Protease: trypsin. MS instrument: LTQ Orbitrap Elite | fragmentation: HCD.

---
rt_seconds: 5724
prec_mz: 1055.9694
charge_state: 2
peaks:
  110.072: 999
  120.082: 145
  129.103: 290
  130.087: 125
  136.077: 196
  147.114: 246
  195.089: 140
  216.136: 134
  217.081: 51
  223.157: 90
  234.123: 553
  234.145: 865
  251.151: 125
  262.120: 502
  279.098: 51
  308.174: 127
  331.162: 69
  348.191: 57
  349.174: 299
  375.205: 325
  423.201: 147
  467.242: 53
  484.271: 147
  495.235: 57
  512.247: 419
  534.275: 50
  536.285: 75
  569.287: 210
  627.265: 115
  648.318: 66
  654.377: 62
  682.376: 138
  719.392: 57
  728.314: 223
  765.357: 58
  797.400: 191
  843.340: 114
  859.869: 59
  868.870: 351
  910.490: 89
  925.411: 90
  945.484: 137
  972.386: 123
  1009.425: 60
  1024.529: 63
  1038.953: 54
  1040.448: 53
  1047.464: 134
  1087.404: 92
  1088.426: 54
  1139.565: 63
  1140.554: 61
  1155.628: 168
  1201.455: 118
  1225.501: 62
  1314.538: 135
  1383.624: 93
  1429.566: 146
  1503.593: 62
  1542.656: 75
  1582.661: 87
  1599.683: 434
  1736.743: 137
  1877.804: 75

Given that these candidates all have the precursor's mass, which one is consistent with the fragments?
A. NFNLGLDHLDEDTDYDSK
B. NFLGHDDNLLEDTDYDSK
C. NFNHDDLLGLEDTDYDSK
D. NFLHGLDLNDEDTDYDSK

Choice D, NFLHGLDLNDEDTDYDSK.

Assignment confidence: 99%
Fragment assignments: 110.072 imm H; 120.082 imm F; 129.103 y(1)-18; 130.087 y(1)-17; 136.077 imm Y; 147.114 y(1); 195.089 int HG; 216.136 y(2)-18; 217.081 int DT; 223.157 int LH-28; 234.123 a(2); 234.145 y(2); 251.151 int LH; 262.120 b(2); 279.098 int DY; 308.174 int LHG; 331.162 y(3)-18; 349.174 y(3); 375.205 b(3); 423.201 int HGLD; 495.235 b(4)-17; 569.287 b(5); 627.265 y(5); 654.377 a(6); 682.376 b(6); 728.314 y(6); 797.400 b(7); 843.340 y(7); 859.869 y(15)-18^2; 868.870 y(15)^2; 910.490 b(8); 925.411 y(16)^2; 972.386 y(8); 1024.529 b(9); 1047.464 precursor-17^2; 1087.404 y(9); 1139.565 b(10); 1201.455 y(10); 1314.538 y(11); 1383.624 b(12); 1429.566 y(12); 1542.656 y(13); 1582.661 b(14)-17; 1599.683 b(14); 1736.743 y(15); 1877.804 b(16)